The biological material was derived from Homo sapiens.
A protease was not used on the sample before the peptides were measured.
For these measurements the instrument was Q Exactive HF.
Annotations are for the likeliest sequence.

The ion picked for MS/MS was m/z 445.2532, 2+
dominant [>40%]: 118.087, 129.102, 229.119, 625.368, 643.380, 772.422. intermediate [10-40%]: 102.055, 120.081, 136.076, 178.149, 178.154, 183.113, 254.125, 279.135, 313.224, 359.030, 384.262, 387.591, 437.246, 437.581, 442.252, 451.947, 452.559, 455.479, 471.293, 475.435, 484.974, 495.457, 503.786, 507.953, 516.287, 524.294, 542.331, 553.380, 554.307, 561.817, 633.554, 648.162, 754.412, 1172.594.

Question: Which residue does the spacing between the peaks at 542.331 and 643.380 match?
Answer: The distance between the peaks is 101.049, which fits the residue mass of threonine (T), 101.048.

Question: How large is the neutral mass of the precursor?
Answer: A neutral mass of 888.492 Da follows from (m/z − 1.00728) × 2.

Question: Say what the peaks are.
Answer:
118.087  y1 +V
313.224  b3 +KAI
384.262  b4 +A
471.293  b5 +S
542.331  b6 +A
643.380  b7 +T
772.422  b8 +E
229.119  y2-18
183.113  b2-17
625.368  b7-18
754.412  b8-18
102.055  imm. E

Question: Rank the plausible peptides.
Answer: KAIASATEV 99%

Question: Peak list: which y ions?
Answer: y1.